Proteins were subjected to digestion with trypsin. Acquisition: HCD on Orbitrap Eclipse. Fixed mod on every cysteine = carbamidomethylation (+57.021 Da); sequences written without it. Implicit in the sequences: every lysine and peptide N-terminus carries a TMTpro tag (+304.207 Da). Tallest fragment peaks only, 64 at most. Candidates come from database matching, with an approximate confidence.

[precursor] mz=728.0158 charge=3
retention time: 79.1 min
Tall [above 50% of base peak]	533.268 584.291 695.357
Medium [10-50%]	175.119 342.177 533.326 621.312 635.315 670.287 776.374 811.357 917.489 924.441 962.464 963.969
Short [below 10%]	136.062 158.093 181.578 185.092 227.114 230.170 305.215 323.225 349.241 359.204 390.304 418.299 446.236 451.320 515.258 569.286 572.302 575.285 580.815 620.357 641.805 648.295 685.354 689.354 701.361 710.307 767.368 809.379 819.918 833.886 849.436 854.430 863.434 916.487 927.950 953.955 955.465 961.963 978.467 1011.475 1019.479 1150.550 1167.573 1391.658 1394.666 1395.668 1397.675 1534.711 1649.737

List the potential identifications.
  IDSIS[+79.9663]DSRLYDSSPSR: fairly high

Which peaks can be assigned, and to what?
695.357 -> precursor-H3PO4+++, 584.291 -> y10++, 533.268 -> y5, 917.489 -> b6-H3PO4, 776.374 -> y14-H3PO4++, 533.326 -> b2, 175.119 -> y1, 924.441 -> y8, 342.177 -> y3-NH3, 811.357 -> y7, 418.299 -> b1, 648.295 -> y6, 305.215 -> cleaved tag, 863.434 -> b13-H3PO4++, 575.285 -> y10-H2O++, 359.204 -> y3, 620.357 -> b3, 580.815 -> b8-H3PO4++, 1167.573 -> y10, 390.304 -> a1, 833.886 -> y15-H3PO4++, 515.258 -> y5-H2O, 446.236 -> y4, 641.805 -> y11++, 1150.550 -> y10-NH3, 819.918 -> b12-H3PO4++, 158.093 -> y1-NH3, 185.092 -> internal-SP